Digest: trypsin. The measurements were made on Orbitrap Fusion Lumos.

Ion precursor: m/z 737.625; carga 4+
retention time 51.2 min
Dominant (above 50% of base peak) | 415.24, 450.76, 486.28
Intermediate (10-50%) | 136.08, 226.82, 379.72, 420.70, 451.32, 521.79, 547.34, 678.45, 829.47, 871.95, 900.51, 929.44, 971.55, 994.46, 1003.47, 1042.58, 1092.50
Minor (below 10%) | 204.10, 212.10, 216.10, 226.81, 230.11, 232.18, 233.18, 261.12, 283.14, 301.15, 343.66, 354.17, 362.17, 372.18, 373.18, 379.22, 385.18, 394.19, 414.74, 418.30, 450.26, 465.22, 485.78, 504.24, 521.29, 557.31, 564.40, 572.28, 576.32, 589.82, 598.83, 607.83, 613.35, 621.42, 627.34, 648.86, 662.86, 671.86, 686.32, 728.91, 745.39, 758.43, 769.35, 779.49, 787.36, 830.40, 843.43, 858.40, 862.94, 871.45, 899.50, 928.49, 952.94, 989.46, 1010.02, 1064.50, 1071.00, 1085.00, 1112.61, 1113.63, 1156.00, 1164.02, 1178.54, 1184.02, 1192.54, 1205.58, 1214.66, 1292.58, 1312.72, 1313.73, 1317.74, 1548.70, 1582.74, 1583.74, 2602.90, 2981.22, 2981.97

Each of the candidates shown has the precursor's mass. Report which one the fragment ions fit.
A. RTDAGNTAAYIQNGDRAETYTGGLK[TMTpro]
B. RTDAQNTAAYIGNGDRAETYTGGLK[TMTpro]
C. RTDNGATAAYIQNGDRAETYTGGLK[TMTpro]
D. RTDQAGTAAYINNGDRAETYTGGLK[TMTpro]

B, peptide RTDAQNTAAYIGNGDRAETYTGGLK[TMTpro].

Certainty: 99%
Fragment assignments:
imm. Y	136.08
internal TGG	216.10
b6^2+	343.66
b3	373.18
b7-H2O^2+	385.18
b7^2+	394.19
b8-H2O^2+	420.70
y1	451.32
b9^2+	465.22
y2	564.40
b5	572.28
y3	621.42
y4	678.45
b6	686.32
b7-H2O	769.35
y5	779.49
b7	787.36
a8	830.40
y13^2+	843.43
b8	858.40
y14-H2O^2+	862.94
y14^2+	871.95
y15^2+	928.49
b9	929.44
b18^2+	952.94
b19-H2O^2+	994.46
b19^2+	1003.47
y16^2+	1010.02
a10	1064.50
b20^2+	1085.00
b10	1092.50
b22^2+	1164.02
b23-NH3^2+	1184.02
b23^2+	1192.54
b11	1205.58
b15	1548.70